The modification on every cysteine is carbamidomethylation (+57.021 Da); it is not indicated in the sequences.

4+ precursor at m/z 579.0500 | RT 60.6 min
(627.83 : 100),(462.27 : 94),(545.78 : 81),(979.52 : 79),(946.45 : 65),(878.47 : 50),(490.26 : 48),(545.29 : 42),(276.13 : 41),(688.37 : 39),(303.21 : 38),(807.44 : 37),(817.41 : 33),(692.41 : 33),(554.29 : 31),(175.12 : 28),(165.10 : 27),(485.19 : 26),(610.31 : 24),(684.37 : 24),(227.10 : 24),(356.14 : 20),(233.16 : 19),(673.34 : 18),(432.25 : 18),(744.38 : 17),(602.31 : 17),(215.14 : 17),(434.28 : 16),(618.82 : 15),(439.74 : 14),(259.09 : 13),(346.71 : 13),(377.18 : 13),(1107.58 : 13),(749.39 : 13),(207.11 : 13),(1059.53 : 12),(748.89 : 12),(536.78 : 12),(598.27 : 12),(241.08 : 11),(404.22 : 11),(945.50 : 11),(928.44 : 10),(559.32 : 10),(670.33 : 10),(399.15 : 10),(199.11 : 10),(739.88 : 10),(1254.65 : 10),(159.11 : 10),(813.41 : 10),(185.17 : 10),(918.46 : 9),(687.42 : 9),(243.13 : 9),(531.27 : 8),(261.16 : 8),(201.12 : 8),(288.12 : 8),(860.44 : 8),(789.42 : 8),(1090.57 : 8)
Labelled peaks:
175.12  y1
303.21  y2
432.25  y3
692.41  y5
346.71  y5^2+
807.44  y6
404.22  y6^2+
878.47  y7
439.74  y7^2+
979.52  y8
490.26  y8^2+
1107.58  y9
554.29  y9^2+
1254.65  y10
627.83  y10^2+
684.37  y11^2+
748.89  y12^2+
813.41  y13^2+
462.27  b4
559.32  b5
688.37  b6
817.41  b7
946.45  b8
1059.53  b9
789.42  y6-18
545.29  y9-18^2+
545.78  y9-17^2+
618.82  y10-18^2+
739.88  y12-18^2+
928.44  b8-18
434.28  a4
918.46  a8
199.11  int(PE-28)
215.14  int(EI-28)
227.10  int(PE)
233.16  int(IF-28)
241.08  int(EE-18)
243.13  int(EI)
259.09  int(EE)
261.16  int(IF)
276.13  int(FQ)
356.14  int(PEE)
377.18  int(FQT)
485.19  int(PEEE)
598.27  int(PEEEI)
749.39  y12^2+ M+1
Proposed peptides: {"KYGLPEEEIFQTADLFEKR": 0.99}
Mods: none
Bonds covered: 14 of 18
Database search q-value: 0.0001
Protein's organism: Psylliodes chrysocephalus
Observed mass: 2312.171 Da
Order not shown by the fragments: K1-L4, L15-F16
Probable co-eluting peptide: SHYLLYTLAAAMQPR/3 at m/z 578.97, with y4 531.27, y5 602.31, y6 673.34, y7 744.38

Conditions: Organism: Psylliodes chrysocephalus. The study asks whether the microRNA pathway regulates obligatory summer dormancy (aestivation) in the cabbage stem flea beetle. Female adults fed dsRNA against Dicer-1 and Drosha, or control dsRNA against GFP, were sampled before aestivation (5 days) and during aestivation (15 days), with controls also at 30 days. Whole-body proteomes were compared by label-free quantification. Experimental condition: material: whole body, adult females (pool of 4). Cleavage enzyme: trypsin. Spectra from Q Exactive, fragmentation method HCD.